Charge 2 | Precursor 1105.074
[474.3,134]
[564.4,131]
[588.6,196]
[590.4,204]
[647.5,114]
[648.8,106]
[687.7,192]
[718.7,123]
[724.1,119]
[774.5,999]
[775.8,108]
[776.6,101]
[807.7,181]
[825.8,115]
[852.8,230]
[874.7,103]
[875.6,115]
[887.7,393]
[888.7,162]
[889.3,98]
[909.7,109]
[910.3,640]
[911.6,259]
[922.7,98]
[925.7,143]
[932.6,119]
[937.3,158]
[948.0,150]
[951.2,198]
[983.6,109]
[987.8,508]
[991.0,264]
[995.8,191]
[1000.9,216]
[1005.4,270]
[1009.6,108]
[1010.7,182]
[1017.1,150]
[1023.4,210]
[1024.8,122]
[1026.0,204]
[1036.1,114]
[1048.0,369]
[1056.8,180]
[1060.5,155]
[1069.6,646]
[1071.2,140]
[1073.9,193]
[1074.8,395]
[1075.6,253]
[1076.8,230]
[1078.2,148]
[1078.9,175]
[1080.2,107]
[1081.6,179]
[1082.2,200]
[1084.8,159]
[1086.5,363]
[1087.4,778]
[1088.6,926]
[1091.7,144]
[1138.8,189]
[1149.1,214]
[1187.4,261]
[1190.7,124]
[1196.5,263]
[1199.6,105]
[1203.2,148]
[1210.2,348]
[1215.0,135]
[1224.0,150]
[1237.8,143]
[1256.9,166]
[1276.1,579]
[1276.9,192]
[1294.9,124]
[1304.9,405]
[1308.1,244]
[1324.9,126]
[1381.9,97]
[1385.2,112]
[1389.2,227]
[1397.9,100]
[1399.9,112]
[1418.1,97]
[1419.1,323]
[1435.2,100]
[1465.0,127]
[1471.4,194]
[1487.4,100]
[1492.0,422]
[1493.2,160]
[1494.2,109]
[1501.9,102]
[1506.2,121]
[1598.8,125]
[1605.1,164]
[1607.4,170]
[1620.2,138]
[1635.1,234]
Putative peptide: VFTIGSLESSDSVISVNDLAR
Confidence: secure, 99%
Other possibilities: none
Modified residues: none
Molecular formula: C95H157N25O35
Theoretical neutral mass: 2208.1274 Da
Intensity explained: 20%
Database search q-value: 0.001
Protein match: Enoyl reductase (ER) domain-containing protein (SELMODRAFT_432164, D8TF64)
Taxon: Selaginella moellendorffii
Measured neutral mass: 2208.133 Da
Stretches of unproven order: V1-S6, E8-S9, S10-D11, D18-R21
Explained peaks: 474.3 is y4 | 588.6 is y5 | 687.7 is y6 | 718.7 is b7 | 774.5 is y7 | 887.7 is y8 | 888.7 is y8 M+1 | 1073.9 is y10 | 1224.0 is b12 | 1276.1 is y12 | 1276.9 is y12 M+1 | 1304.9 is b13-H2O | 1492.0 is y14 | 1605.1 is y15

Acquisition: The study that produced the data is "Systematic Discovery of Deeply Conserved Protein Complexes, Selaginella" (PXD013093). Taxonomy: Selaginella moellendorffii. Sample conditions: run type: fraction series; material: green tissue; extract: native protein extract, size exclusion chromatography; fraction: SEC fraction 40. Protein digestion was performed with trypsin. Mass spectrometer used: Orbitrap Fusion Lumos. Expect fragment mass errors of up to 0.5 m/z.